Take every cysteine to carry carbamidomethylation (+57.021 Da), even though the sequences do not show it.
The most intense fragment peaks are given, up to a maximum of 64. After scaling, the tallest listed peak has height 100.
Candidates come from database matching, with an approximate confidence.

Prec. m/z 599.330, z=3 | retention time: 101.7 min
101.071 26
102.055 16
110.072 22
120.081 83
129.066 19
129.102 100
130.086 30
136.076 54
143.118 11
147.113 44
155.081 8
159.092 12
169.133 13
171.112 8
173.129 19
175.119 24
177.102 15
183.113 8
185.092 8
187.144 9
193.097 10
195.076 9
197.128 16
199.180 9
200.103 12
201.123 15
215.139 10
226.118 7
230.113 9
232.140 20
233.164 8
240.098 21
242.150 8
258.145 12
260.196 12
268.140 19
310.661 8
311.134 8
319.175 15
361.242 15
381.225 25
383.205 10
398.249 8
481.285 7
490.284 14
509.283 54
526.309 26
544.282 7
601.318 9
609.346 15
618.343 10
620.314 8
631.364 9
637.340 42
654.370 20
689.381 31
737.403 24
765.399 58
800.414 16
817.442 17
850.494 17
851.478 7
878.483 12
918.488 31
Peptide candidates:
#1 [Gln->pyro-Glu]-QRLQQQLTQAQETLK (prob. 99%)
Formula: C76H130N24O26
Calculated mass: 1794.9588 Da
Cleavages seen: 13 of 14
Source protein: Transducin beta-like protein 2 (TBL2, Q9Y4P3)
Species: Homo sapiens
Neutral mass: 1794.968 Da
Stretches of unproven order: Q1-R2
Fragment matches: {"129.102": "y1-H2O", "765.399": "b6", "509.283": "b4", "147.113": "y1", "637.340": "b5", "918.488": "y8", "689.381": "y6", "130.086": "y1-NH3", "101.071": "immonium Q", "526.309": "internal RLQQ", "381.225": "b3", "737.403": "a6", "268.140": "b2", "850.494": "a7", "817.442": "y7", "800.414": "y7-NH3", "102.055": "immonium E", "319.175": "b5++", "361.242": "y3", "609.346": "a5", "490.284": "y4", "260.196": "y2", "878.483": "b7", "618.343": "y5", "383.205": "b6++", "601.318": "y5-NH3", "398.249": "internal RLQ", "310.661": "b5-NH3++", "620.314": "b5-NH3", "481.285": "a4"}

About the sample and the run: This sample is of Homo sapiens origin. Enzymatic digestion was performed using trypsin. The peptide ions were fragmented by HCD.